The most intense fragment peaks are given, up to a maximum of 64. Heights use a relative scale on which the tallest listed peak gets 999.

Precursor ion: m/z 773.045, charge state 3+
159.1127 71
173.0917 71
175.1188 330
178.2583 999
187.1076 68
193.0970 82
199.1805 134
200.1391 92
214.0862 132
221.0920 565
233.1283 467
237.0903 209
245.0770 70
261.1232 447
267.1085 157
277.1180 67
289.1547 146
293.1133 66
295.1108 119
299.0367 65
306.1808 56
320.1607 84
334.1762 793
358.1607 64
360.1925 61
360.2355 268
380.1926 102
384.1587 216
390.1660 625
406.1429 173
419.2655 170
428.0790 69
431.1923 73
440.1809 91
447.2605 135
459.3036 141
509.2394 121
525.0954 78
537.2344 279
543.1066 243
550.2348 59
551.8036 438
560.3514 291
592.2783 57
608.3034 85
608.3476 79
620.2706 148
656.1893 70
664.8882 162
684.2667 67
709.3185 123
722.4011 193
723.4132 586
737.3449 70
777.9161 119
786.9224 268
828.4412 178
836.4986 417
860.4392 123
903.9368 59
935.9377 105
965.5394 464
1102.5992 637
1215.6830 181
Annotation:
y1 175.1188
y3 360.2355
y4 459.3036
y5 560.3514
y6 723.4132
y7 836.4986
y8 965.5394
y9 1102.5992
y9^2 551.8036
y10 1215.6830
y10^2 608.3476
y11^2 664.8882
y12^2 722.4011
y13^2 786.9224
y14^2 860.4392
y15^2 935.9377
b2 221.0920
b3 334.1762
b4 447.2605
y13-H2O^2 777.9161
y14-CH4SO^2 828.4412
y15-CH4SO^2 903.9368
a2 193.0970
a3 306.1808
a4 419.2655
int(ED) 245.0770
int(HE) 267.1085
int(C[Trioxidation]M[Oxidation]) 299.0367
int(EDL) 358.1607
int(IHE) 380.1926
int(C[Trioxidation]M[Oxidation]E) 428.0790
int(C[Trioxidation]M[Oxidation]ED) 543.1066
Sequence: YGIIC[Trioxidation]M[Oxidation]EDLIHEIYTVGKR - probable, 90%
Mods: trioxidation on C5 and oxidation on M6
Elemental formula: C101H161N25O33S2
Theoretical neutral mass: 2316.1130 Da
Share of listed intensity explained: 58%
Cleavages seen: 16 of 18
Species: Homo sapiens
Precursor neutral mass: 2316.113 Da
Order not shown by the fragments: Y1-G2, G17-K18

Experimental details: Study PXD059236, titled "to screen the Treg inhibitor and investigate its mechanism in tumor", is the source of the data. The sample was prepared from Homo sapiens. Digest: trypsin. Run on Orbitrap Fusion Lumos, fragmented with HCD.